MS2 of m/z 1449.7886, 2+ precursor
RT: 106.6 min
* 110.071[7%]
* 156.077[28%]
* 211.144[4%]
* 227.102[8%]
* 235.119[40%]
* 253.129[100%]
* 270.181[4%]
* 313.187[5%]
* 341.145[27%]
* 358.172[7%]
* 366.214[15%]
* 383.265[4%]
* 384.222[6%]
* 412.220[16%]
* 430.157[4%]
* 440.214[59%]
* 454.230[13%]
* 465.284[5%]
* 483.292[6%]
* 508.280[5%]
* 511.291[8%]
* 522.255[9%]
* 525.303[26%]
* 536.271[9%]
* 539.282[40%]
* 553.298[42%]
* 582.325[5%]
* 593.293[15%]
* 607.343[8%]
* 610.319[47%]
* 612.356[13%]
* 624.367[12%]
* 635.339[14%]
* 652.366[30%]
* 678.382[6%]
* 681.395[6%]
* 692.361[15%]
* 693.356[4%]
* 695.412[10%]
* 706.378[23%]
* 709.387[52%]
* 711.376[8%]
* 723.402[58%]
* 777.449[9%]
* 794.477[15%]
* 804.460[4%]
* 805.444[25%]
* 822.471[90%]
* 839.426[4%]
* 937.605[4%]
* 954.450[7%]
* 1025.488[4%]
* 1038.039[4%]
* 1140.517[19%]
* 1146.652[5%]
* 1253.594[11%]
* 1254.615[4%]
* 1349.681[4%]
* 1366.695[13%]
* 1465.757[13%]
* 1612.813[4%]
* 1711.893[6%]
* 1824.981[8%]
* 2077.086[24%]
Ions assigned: y1 = 156.077, y2 = 253.129, y3 = 366.214, y4 = 465.284, y5 = 612.356, y19 = 2077.086, b2 = 211.144, b4 = 454.230, b5 = 553.298, b6 = 652.366, b7 = 723.402, b8 = 822.471, b11 = 1146.652, y2-H2O = 235.119, b5-NH3 = 536.271, b6-NH3 = 635.339, b7-NH3 = 706.378, b8-H2O = 804.460, b8-NH3 = 805.444, a5 = 525.303, a6 = 624.367, a7 = 695.412, a8 = 794.477, internal PE = 227.102, internal VVA = 270.181, internal NVV = 313.187, internal PEN = 341.145, internal NVVA = 384.222, internal PNLS = 412.220, internal QDAD = 430.157, internal PENV = 440.214, internal PENVV = 539.282, internal PENVVA = 610.319, H immonium = 110.071
Leading candidate: LPENVVAVPNLSEAVQDADLLVFVIPH
Confidence: 99%
Molecular formula: C133H212N32O40
Monoisotopic mass: 2897.5539 Da
Precursor error: +3.0 ppm
Matched intensity: 75%
Bond coverage: 12 of 26
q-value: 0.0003
Neutral mass: 2897.563 Da
Residues the ladder does not order: L1-P2, E3-N4, P9-L11, S12-V22

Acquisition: Sample organism: Mus musculus. Sample details: strain: C57BL/10J; extract: SDS lysate, MED FASP LysC and trypsin digest. The digest was prepared with trypsin. The instrument was Q Exactive HF, and the fragmentation method was HCD.